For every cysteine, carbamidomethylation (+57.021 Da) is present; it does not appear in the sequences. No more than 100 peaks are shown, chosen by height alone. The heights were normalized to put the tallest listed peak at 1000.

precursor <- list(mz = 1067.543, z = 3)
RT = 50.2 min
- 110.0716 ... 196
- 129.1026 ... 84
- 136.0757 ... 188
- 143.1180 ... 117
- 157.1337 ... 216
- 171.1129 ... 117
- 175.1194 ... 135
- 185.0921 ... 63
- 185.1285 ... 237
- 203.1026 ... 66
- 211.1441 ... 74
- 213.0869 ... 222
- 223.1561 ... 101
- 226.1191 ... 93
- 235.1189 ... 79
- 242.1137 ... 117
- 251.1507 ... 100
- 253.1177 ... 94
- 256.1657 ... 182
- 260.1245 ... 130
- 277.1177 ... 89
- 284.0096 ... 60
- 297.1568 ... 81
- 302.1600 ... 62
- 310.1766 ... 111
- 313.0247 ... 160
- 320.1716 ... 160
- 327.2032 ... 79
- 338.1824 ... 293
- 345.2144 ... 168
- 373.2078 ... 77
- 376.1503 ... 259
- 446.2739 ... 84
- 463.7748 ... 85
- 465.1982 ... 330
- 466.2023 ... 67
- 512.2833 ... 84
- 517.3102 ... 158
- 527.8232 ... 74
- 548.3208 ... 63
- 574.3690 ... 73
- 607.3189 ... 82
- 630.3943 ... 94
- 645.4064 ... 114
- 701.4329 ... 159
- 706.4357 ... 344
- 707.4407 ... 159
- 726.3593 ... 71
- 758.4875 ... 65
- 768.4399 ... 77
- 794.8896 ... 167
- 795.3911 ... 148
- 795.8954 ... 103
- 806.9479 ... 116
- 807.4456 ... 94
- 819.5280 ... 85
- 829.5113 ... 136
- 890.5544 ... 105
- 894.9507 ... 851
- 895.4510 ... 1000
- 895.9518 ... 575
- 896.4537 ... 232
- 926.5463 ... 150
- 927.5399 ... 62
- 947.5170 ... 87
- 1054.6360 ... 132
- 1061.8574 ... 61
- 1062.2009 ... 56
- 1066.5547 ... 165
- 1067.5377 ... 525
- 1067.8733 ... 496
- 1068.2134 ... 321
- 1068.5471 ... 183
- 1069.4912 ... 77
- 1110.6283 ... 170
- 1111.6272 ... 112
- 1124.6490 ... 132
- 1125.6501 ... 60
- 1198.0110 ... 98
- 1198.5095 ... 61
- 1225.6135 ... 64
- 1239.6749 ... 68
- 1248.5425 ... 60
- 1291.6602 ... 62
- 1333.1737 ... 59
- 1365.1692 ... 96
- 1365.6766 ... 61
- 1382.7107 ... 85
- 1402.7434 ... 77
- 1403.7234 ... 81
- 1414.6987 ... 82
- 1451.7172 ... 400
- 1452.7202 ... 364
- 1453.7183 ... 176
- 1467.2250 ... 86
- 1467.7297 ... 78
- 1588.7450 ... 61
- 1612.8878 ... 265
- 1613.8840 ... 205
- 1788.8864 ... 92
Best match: TTGIVM[+15.9949]DSGDGVTHTVPIYEGYALPHAILR selected as M+1
Est. probability: 90%
Elemental formula: C142H223N37O45S
Calculated monoisotopic mass: 3198.6019 Da
Bond coverage: 11 of 29
Measured neutral mass: 3199.607 Da (M+1 peak)
Assigned peaks:
y6	706.44
internal VTH	338.18
y14	1612.89
y14 isotope	1613.88
H immonium	110.07
Y immonium	136.08
y10	1110.63
y6-NH3 2+	345.21
internal VTH-H2O	320.17
y6 isotope	707.44
y1	175.12
b3	260.12
b3-H2O	242.11
y14 2+	806.95
y10 isotope	1111.63
y8	890.55
y14 2+ isotope	807.45
y7	819.53
b4	373.21
y12	1402.74
y11	1239.67
b2	203.10
b2-H2O	185.09

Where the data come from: In terms of species, the sample is from Homo sapiens. Fragmentation = HCD.